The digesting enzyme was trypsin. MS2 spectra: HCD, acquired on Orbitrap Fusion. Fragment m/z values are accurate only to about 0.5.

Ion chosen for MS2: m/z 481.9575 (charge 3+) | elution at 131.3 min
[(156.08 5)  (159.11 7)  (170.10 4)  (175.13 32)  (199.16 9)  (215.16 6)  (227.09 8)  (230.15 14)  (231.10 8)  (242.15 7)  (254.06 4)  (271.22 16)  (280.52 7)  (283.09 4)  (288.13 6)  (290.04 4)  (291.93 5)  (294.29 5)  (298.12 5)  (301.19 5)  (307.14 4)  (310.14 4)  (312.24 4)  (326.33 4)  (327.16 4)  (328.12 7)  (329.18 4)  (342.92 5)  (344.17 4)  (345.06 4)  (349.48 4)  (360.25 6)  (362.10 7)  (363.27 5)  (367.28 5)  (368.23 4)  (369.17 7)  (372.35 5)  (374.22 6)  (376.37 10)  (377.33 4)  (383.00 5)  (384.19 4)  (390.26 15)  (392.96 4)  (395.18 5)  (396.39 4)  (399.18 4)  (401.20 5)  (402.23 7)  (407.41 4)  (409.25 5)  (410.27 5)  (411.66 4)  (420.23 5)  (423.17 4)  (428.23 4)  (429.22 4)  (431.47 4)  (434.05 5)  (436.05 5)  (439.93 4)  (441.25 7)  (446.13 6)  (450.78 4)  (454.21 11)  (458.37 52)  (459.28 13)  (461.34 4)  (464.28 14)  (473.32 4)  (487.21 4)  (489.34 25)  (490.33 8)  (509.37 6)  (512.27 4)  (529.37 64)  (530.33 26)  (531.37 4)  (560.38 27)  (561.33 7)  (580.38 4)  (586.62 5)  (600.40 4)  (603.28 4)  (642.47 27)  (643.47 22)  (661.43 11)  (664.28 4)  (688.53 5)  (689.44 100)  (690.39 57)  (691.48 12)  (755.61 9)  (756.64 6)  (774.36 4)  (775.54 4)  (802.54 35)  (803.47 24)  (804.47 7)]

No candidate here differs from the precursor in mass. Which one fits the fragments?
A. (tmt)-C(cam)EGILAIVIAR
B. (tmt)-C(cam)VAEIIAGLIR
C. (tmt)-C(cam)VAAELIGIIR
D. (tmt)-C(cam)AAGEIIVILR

Answer: B, (tmt)-C(cam)VAEIIAGLIR. A count of matched b and y ions gives 8 for A, 13 for B, 10 for C and 8 for D.

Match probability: 99%
Peak annotations:
m/z 689.44: b4
m/z 529.37: y5
m/z 690.39: b4 isotope
m/z 458.37: y4
m/z 802.54: b5
m/z 175.13: y1
m/z 642.47: y6
m/z 560.38: b3
m/z 530.33: y5 isotope
m/z 489.34: b2
m/z 271.22: y2-17
m/z 390.26: b1
m/z 459.28: y4 isotope
m/z 661.43: a4
m/z 755.61: y7
m/z 490.33: b2 isotope
m/z 561.33: b3 isotope
m/z 756.64: y7 isotope
m/z 461.34: a2